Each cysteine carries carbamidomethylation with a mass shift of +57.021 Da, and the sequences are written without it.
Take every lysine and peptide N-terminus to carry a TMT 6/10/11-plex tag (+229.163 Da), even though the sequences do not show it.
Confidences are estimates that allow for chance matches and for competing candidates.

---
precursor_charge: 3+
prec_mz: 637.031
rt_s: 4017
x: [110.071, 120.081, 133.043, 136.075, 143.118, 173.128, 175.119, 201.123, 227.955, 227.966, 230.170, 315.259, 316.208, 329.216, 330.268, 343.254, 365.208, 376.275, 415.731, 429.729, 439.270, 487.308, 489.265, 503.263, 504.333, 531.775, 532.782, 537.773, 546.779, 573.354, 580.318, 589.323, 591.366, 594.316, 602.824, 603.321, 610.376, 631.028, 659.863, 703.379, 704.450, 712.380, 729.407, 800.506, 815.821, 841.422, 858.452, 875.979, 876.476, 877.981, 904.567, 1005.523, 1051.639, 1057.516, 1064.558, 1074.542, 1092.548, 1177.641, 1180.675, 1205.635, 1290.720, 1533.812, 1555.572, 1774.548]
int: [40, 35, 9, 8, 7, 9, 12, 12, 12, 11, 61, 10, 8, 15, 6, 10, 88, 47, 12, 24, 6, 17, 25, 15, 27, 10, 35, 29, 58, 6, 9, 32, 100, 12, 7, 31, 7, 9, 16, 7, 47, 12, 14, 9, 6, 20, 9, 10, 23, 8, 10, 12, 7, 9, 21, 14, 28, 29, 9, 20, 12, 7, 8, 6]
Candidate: ERVDEFSLLSQK
Confidence: 95%
Competing matches: nothing close
Intensity explained: 70%
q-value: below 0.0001
From protein: HL08109p (Acaa, Q9VL70)
Residues: 179-190
Protein's organism: Drosophila melanogaster
Stretches of unproven order: E1-D4
Fragment matches:
immonium F: 120.08
int(SL-CO): 173.13
int(SL): 201.12
whole tag: 230.17
b4++: 365.21
y1: 376.28
b5++: 429.73
y2-NH3: 487.31
b6++: 503.26
y2: 504.33
b7-H2O++: 537.77
b7++: 546.78
y3-H2O: 573.35
y3: 591.37
b8-H2O++: 594.32
b8++: 603.32
parent-H2O+++: 631.03
b9++: 659.86
b10++: 703.38
y4: 704.45
b4-NH3: 712.38
b4: 729.41
y5-NH3: 800.51
b5-NH3: 841.42
b5: 858.45
y6: 904.57
b6: 1005.52
y7: 1051.64
a7: 1064.56
b7-H2O: 1074.54
b7: 1092.55
a8: 1177.64
y8: 1180.68
b8: 1205.64
b11: 1533.81

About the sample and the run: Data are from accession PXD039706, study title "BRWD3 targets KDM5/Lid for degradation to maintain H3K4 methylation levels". Material from Drosophila melanogaster was analysed. Experimental condition: material: embryos; time: 18-24 h after egg laying; extract: anti-HA immunoprecipitation; mixed conditions: BRWD3-HA IP and Oregon-R control IP, 3 replicates each. The digest was prepared with trypsin. Instrument: Orbitrap Fusion; fragmentation: HCD.